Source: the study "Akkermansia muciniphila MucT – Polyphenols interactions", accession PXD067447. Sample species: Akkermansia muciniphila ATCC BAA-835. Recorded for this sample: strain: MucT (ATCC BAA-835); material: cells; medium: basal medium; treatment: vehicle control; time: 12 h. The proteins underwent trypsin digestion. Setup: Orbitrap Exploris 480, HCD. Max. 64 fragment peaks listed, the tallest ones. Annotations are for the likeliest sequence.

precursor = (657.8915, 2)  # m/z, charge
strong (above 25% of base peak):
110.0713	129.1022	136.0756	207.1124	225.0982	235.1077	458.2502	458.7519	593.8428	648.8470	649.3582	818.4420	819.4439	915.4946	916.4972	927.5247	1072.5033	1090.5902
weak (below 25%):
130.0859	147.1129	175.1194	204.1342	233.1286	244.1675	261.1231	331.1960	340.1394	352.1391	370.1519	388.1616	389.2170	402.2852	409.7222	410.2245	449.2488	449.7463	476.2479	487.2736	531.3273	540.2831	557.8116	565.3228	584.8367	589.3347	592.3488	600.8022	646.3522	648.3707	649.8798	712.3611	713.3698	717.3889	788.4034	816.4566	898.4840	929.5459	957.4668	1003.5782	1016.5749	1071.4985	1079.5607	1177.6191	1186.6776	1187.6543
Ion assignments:
147.1129 → y1+ +K
402.2852 → y3+ +VR
531.3273 → y4+ +E
646.3522 → y5+ +D
717.3889 → y6+ +A
816.4566 → y7+ +V
929.5459 → y8+ +I
1016.5749 → y9+ +S
1186.6776 → y11+ +GL
593.8428 → y11++
584.8367 → b11++
129.1022 → y1-H2O+
130.0859 → y1-NH3+
Shortlist:
* KGLSIVADEVRK (prob. 90%)
PTMs: none | Formula: C57H103N17O18 | Theoretical neutral mass: 1313.7667 Da | Error: +1.3 ppm | Matched intensity: 19% | Bonds covered: 9 of 11 | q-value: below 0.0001 | Organism: Akkermansia muciniphila | Measured neutral mass: 1313.768 Da | Stretches of unproven order: G2-L3, V10-R11